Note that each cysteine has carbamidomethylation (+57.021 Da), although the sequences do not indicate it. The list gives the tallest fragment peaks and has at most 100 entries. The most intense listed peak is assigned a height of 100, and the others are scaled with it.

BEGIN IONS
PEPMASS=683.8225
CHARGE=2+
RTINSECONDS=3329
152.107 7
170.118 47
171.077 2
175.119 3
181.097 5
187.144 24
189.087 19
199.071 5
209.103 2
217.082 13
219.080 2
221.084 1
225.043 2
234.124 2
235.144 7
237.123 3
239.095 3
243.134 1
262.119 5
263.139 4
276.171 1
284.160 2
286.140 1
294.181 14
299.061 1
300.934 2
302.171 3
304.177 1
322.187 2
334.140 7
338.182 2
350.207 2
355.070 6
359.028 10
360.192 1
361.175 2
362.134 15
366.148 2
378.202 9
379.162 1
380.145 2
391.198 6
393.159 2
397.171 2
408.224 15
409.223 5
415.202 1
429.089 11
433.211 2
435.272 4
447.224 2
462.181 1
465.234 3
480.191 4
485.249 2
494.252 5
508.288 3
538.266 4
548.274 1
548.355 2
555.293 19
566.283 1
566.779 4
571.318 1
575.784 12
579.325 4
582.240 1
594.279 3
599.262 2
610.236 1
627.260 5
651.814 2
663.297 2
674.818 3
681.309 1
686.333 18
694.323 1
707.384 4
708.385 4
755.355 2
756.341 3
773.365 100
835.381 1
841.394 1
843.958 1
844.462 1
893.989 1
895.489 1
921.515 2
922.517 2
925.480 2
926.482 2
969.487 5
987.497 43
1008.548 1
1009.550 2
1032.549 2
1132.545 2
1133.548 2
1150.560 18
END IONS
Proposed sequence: DTYK(+86.04)SMFNFK
Posterior probability: 0.90
Other candidates: -
Mods: hydroxyisobutyrylation on K4
Theoretical neutral mass: 1365.6275 Da
Mass error: +2.2 ppm
Cleavages seen: 7 of 9
Residues the ladder does not order: D1-T2, F9-K10
Peak assignments: 189.087 = a2 | 199.071 = b2-H2O | 217.082 = b2 | 219.080 = int SM | 234.124 = int FN-CO | 262.119 = int FN | 276.171 = y2-H2O | 284.160 = int K(+86.04)S-H2O | 294.181 = y2 | 302.171 = int K(+86.04)S | 350.207 = int YK(+86.04)-CO | 362.134 = b3-H2O | 366.148 = int SMF | 378.202 = int YK(+86.04) | 380.145 = b3 | 391.198 = y3-NH3 | 393.159 = int MFN | 408.224 = y3 | 415.202 = int K(+86.04)SM-H2O | 433.211 = int K(+86.04)SM | 447.224 = int YK(+86.04)S-H2O | 465.234 = int YK(+86.04)S | 480.191 = int SMFN | 485.249 = y7-H2O²⁺ | 494.252 = y7²⁺ | 538.266 = y4-NH3 | 555.293 = y4 | 566.283 = a4 | 566.779 = y8-H2O²⁺ | 575.784 = y8²⁺ | 594.279 = b4 | 663.297 = b5-H2O | 674.818 = parent-H2O²⁺ | 681.309 = b5 | 686.333 = y5 | 755.355 = y6-H2O | 756.341 = y6-NH3 | 773.365 = y6 | 969.487 = y7-H2O | 987.497 = y7 | 1132.545 = y8-H2O | 1133.548 = y8-H2O iso1 | 1150.560 = y8

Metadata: Mycelia grown in YEPD, lysed in urea buffer, TCA/acetone precipitated, trypsin digested, high-pH reverse-phase fractionated, anti-lactyllysine immunoaffinity enriched; nanoLC C18 reversed-phase, Q Exactive Orbitrap data-dependent MS/MS. Conditions of this sample: organism: Botrytis cinerea; strain: B05.10; material: mycelium; genotype: wild type; medium: YEPD; extract: anti-lactyllysine enriched tryptic peptides. Digest: trypsin. Acquisition details: instrument Q Exactive HF, fragmentation HCD.